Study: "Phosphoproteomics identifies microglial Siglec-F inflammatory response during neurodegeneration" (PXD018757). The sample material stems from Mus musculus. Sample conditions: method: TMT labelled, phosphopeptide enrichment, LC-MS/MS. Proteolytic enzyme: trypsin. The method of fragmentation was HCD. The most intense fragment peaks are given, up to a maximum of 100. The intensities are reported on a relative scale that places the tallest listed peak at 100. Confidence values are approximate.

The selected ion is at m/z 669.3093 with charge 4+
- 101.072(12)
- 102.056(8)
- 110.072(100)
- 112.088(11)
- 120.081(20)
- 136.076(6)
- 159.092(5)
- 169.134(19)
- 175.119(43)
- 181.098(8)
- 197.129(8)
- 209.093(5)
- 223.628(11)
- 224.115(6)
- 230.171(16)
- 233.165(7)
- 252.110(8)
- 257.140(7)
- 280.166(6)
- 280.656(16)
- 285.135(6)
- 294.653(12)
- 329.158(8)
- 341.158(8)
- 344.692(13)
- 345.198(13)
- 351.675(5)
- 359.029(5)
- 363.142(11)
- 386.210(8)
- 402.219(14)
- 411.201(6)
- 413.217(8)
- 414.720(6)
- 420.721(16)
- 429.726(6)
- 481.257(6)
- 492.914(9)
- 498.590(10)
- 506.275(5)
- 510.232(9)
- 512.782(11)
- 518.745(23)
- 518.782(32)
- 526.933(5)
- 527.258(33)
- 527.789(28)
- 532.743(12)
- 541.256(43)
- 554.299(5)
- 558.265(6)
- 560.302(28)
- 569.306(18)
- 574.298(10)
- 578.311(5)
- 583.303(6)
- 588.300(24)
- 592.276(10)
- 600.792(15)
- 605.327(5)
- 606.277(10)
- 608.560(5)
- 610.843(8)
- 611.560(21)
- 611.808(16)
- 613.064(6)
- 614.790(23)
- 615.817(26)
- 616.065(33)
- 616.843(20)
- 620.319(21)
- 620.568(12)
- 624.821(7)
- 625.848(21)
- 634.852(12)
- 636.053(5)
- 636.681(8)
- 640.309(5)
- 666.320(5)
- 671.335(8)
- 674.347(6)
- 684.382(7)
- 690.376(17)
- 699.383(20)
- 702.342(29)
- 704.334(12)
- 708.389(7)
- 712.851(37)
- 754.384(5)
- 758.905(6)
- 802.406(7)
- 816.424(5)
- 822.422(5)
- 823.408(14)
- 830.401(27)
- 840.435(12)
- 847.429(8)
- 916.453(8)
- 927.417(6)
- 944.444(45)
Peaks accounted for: [(101.072, "imm Q"), (102.056, "imm E"), (110.072, "imm H"), (112.088, "imm R-NH3"), (120.081, "imm F"), (159.092, "imm W"), (169.134, "PV-CO internal"), (175.119, "y1+"), (197.129, "PV internal"), (223.628, "y3++"), (224.115, "NH-CO internal"), (230.171, "tag ion"), (252.110, "NH internal"), (257.140, "HF-CO internal"), (285.135, "HF internal"), (344.692, "y5++"), (345.198, "b1+"), (386.210, "y6-H3PO4++"), (402.219, "b2+"), (429.726, "y7-H3PO4++"), (527.789, "y9-H3PO4++"), (532.743, "b7-NH3++"), (541.256, "b7++"), (558.265, "y4-NH3+"), (560.302, "a3+"), (588.300, "b3+"), (606.277, "b8-NH3++"), (614.790, "b8++"), (671.335, "b9++"), (674.347, "a4+"), (702.342, "b4+"), (712.851, "b10-H3PO4++"), (802.406, "a5+"), (830.401, "b5+"), (916.453, "a6+"), (927.417, "b6-NH3+"), (944.444, "b6+")]
First choice: (tmt)-DGWNQNHFIT(ph)PVST(ph)LERDR (medium, 80%); alternatively (tmt)-DGWNQNHFIT(ph)PVS(ph)TLERDR (very low, 20%)
Same sequence; the site is what is uncertain.
Source protein: Plakophilin-4 (Pkp4, Q68FH0)
Organism: Mus musculus
Measured neutral mass: 2673.208 Da